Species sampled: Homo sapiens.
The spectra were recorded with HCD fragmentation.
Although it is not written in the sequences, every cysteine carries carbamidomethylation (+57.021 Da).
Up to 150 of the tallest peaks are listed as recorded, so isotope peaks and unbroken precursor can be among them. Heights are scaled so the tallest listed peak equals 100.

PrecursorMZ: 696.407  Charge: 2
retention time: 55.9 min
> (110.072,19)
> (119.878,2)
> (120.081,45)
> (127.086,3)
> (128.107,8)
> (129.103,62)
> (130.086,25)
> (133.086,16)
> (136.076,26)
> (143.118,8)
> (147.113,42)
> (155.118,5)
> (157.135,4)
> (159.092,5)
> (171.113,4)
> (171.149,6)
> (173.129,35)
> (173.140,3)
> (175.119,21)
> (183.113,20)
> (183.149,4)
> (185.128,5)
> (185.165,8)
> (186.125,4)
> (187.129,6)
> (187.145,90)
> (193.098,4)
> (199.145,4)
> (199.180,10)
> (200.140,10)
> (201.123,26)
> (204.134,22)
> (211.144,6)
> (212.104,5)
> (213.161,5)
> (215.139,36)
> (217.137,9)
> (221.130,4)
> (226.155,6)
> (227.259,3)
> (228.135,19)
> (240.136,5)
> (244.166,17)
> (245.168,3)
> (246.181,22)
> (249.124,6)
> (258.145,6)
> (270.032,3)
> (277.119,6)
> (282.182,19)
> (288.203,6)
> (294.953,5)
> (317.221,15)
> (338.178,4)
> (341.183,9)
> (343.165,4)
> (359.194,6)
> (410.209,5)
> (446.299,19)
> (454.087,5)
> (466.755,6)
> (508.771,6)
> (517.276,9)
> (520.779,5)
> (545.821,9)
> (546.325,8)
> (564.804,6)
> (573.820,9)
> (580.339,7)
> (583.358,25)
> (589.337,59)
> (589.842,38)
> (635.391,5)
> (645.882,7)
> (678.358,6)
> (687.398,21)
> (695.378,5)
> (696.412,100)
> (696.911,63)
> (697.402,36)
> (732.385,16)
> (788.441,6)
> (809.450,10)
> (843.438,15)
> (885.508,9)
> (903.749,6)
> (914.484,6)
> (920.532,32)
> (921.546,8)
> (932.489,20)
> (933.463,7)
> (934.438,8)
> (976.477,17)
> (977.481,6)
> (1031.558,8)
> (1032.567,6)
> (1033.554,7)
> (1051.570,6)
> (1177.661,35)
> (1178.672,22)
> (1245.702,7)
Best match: TLSGLSHLHSLVK, 99%
Mods: none | Formula: C62H106N18O18 | Theoretical neutral mass: 1390.7932 Da | Bonds covered: 10 of 12 | Precursor neutral mass: 1390.799 Da
Fragment matches:
- 187.145: a2
- 129.103: y1-H2O
- 589.337: y11^2
- 147.113: y1
- 589.842: y11^2 M+1
- 215.139: b2
- 1177.661: y11
- 173.129: internal-LS-CO
- 920.532: y8
- 201.123: internal-LS
- 583.358: y5
- 130.086: y1-NH3
- 1178.672: y11 M+1
- 246.181: y2
- 687.398: parent-H2O^2
- 183.113: internal-LS-H2O
- 446.299: y4
- 110.072: Imm-H
- 809.450: b8
- 573.820: b11^2
- 517.276: b10^2
- 341.183: b4-H2O
- 545.821: y10^2
- 143.118: internal-GL-CO
- 546.325: y10^2 M+1
- 185.165: internal-LV-CO
- 1245.702: b12
- 580.339: y11-H2O^2
- 645.882: y12^2
- 1033.554: b10
- 359.194: b4
- 564.804: b11-H2O^2
- 678.358: b7-H2O
- 258.145: internal-LSG
- 213.161: internal-LV
- 240.136: internal-LSG-H2O
- 171.113: internal-GL